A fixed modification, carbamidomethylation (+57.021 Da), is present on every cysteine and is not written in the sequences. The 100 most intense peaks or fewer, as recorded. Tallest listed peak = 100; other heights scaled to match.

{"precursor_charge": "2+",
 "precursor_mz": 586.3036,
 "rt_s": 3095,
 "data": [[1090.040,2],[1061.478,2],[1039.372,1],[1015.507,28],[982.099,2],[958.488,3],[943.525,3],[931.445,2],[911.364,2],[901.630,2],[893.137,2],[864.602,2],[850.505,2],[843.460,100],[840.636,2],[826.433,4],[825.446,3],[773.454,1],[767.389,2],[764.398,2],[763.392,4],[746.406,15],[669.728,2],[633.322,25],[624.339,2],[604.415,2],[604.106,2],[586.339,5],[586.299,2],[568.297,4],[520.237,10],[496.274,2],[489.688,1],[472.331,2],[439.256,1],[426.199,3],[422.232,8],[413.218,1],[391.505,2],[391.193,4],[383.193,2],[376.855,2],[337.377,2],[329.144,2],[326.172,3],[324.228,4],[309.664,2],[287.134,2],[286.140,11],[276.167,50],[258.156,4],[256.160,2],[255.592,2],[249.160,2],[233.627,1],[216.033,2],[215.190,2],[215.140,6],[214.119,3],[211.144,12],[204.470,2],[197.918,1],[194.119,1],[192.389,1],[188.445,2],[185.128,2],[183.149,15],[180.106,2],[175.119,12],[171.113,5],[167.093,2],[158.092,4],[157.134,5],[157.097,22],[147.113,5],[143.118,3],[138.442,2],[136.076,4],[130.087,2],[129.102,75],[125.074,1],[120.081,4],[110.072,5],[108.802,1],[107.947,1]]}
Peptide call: [Carbamyl]-IGDPLLEDTR
Match confidence: 99%
Other candidates: none
Mods: carbamylation on the N-terminus; Formula: C49H82N14O19; Mass error: +3.9 ppm; Matched intensity: 77%; Backbone bonds with an ion: 9 of 9; Protein match: 4-trimethylaminobutyraldehyde dehydrogenase (ALDH9A1, P49189); Residues: 317-326; Measured neutral mass: 1170.593 Da; Residues the ladder does not order: none
Annotated peaks:
a1: 129.102
b1: 157.097
y1-NH3: 158.092
y1: 175.119
internal-PL-CO: 183.149
internal-PL: 211.144
b2: 214.119
y2-H2O: 258.156
y2: 276.167
internal-PLL: 324.228
internal-DPL: 326.172
b3: 329.144
internal-GDPL: 383.193
y3: 391.193
y7(2+): 422.232
b4: 426.199
internal-DPLL: 439.256
y4: 520.237
internal-PLLED: 568.297
precursor(2+): 586.299
y5: 633.322
y6: 746.406
b7-H2O: 763.392
b7-H2O iso1: 764.398
y7-H2O: 825.446
y7-NH3: 826.433
y7: 843.460
y8: 958.488
y9: 1015.507

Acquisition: Taxonomy: Homo sapiens. Conditions of this sample: clinical group: histologically normal; time: adult; material: kidney; extract: basic reversed-phase peptide fractionation; method: basic reversed-phase fractionation, LTQ Orbitrap Velos; fraction: 21. The digestion used trypsin. Fragmentation used: HCD.